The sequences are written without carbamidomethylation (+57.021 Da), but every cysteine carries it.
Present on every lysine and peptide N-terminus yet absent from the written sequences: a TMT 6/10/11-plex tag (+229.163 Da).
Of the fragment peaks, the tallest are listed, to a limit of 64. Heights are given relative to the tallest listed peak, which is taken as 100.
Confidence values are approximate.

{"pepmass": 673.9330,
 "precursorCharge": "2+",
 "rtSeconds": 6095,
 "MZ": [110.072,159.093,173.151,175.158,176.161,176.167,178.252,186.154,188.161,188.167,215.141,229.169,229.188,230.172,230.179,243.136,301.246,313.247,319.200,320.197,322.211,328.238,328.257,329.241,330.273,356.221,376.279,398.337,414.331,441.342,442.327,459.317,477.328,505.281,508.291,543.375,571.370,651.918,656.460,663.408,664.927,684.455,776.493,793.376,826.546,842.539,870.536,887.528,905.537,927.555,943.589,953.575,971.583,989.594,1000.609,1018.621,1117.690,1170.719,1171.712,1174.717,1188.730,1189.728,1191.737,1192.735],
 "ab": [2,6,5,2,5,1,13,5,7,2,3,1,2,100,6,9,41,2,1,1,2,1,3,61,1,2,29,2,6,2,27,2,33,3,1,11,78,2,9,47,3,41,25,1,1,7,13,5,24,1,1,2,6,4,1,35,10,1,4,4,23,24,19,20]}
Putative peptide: VIEIWTK
Reliability: 99%
Precursor mass error: +10.3 ppm; Intensity explained: 77%; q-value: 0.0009; Measured neutral mass: 1345.851 Da; Order taken from the database: none
Peaks accounted for: 159.093: immonium W, 215.141: internal IE-CO, 230.172: cleaved tag, 243.136: internal IE, 301.246: a1, 329.241: b1, 356.221: internal IEI, 376.279: y1, 414.331: a2, 442.327: b2, 459.317: y2-H2O, 477.328: y2, 543.375: a3, 571.370: b3, 656.460: a4, 663.408: y3, 664.927: parent-H2O 2+, 684.455: b4, 776.493: y4, 842.539: a5, 870.536: b5, 887.528: y5-H2O, 905.537: y5, 943.589: a6, 953.575: b6-H2O, 971.583: b6, 1000.609: y6-H2O, 1018.621: y6

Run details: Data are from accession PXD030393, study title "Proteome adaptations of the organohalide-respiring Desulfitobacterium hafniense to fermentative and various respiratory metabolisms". Source organism: Desulfitobacterium hafniense DCB-2. Conditions of this sample: strain: DCB-2; material: cells; extract: OFF-Gel peptide fraction; fraction: 05. The protein sample was treated with trypsin for digestion. Fragment spectra were generated by HCD and measured on Orbitrap Fusion Lumos.